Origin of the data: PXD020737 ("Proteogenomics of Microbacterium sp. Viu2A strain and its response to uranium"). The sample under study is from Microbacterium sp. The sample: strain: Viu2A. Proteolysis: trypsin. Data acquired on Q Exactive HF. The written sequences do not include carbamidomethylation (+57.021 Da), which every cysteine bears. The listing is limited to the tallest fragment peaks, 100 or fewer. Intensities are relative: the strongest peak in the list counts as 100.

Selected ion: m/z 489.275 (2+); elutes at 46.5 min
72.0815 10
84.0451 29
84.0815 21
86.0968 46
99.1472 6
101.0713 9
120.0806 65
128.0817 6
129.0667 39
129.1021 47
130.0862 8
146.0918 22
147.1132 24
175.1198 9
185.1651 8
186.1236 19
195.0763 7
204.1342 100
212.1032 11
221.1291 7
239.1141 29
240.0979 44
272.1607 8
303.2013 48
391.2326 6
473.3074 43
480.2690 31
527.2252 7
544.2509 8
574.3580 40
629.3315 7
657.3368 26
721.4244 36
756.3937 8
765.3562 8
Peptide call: QQFTGLVGK
ID confidence: very strong, 99%
Theoretical neutral mass: 976.5342 Da
Intensity explained: 83%
Bond coverage: 6 of 8
Annotation: [(147.1132, "y1"), (204.1342, "y2"), (303.2013, "y3"), (473.3074, "y5"), (574.3580, "y6"), (721.4244, "y7"), (129.1021, "y1-H2O"), (130.0862, "y1-NH3"), (186.1236, "y2-H2O"), (239.1141, "b2-H2O"), (240.0979, "b2-NH3"), (544.2509, "b5-H2O"), (657.3368, "b6-H2O"), (756.3937, "b7-H2O"), (101.0713, "a1"), (480.2690, "precursor-H2O++"), (272.1607, "int TGL"), (72.0815, "immonium V"), (84.0451, "immonium Q-NH3"), (84.0815, "immonium K-NH3"), (86.0968, "immonium L/I"), (120.0806, "immonium F")]